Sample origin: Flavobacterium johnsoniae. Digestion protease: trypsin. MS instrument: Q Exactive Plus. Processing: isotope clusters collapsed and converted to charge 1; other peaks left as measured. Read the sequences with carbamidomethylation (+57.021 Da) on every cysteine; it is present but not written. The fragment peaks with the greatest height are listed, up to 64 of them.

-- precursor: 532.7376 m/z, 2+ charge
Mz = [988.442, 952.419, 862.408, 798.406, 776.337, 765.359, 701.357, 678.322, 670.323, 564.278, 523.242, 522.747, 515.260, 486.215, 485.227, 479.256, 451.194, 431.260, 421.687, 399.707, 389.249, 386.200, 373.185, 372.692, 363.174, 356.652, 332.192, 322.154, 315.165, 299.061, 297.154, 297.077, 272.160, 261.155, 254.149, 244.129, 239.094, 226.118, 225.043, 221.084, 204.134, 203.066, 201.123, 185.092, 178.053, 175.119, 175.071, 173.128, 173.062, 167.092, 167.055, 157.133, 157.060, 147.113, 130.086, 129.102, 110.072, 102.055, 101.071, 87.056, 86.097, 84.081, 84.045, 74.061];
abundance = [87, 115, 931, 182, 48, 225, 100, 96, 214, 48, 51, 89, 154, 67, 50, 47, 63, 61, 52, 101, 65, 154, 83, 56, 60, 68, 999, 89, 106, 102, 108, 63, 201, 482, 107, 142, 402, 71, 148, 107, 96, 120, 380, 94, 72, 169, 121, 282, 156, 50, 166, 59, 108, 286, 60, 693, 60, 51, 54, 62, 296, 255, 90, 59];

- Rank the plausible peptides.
  SDPSNIEM(+15.99)R - very strong, 99%

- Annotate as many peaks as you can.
  84.05	immonium E-H2O
86.10	immonium L/I
87.06	immonium N
102.06	immonium E
175.07	a(2)
175.12	y(1)
203.07	b(2)
297.15	internal-SNI-H2O
315.17	internal-SNI
322.15	y(2)
451.19	y(3)
564.28	y(4)
678.32	y(5)
701.36	y(6)-CH4SO
765.36	y(6)
798.41	y(7)-CH4SO
862.41	y(7)

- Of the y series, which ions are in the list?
  y1, y2, y3, y4, y5, y6 and y7.

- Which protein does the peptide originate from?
  Uncharacterized protein (SAMN05444388_101867, A0A1M5HHU3), residues 92 to 100 (other genes whose proteins hold it: 1).